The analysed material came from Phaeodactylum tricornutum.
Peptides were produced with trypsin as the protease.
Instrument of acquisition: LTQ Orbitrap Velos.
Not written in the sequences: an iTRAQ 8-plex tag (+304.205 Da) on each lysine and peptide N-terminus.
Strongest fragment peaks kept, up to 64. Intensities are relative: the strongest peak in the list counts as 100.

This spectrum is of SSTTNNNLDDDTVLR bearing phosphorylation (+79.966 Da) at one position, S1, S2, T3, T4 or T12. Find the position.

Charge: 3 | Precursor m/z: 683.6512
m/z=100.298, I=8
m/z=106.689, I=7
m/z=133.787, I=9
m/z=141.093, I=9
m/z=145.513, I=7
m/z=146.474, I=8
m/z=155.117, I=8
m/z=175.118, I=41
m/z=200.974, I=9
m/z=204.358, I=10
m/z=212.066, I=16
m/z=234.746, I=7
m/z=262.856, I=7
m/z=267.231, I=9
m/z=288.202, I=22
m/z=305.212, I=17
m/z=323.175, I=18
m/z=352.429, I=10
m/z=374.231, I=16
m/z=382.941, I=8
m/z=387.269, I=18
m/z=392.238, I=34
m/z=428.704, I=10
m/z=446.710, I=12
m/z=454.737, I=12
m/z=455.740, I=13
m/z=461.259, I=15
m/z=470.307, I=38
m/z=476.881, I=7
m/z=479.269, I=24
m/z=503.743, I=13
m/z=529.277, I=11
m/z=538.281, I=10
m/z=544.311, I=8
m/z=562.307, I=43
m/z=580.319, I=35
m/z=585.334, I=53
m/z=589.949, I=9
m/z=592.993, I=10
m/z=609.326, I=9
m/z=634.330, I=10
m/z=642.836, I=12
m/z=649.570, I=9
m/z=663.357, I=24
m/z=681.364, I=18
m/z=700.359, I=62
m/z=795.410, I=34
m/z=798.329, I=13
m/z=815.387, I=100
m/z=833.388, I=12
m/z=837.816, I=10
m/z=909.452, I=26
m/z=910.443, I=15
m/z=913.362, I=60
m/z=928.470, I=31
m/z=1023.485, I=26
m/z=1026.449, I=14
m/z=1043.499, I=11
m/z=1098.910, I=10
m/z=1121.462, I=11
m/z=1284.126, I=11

The modification is placed on T12, which gives SSTTNNNLDDDT[Phospho]VLR. On the basis of b5 at 795.410, b6 at 909.452 and y7 at 913.362, the site that fits is T12, not T4. b3 at 580.319, b5 at 795.410 and y7 at 913.362 will fit T12 but will not fit T3. With the modification on T12 there is a fit to b3 at 580.319, b5 at 795.410 and y7 at 913.362; with it on S2 there is not.

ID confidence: 0.99
Ions assigned: {"175.118": "y1", "288.202": "y2", "387.269": "y3", "798.329": "y6", "913.362": "y7", "1026.449": "y8", "392.238": "b1", "479.269": "b2", "580.319": "b3", "681.364": "b4", "795.410": "b5", "909.452": "b6", "1023.485": "b7", "470.307": "y4-H3PO4", "585.334": "y5-H3PO4", "700.359": "y6-H3PO4", "815.387": "y7-H3PO4", "928.470": "y8-H3PO4", "461.259": "b2-H2O", "562.307": "b3-H2O", "663.357": "b4-H2O", "305.212": "tag ion"}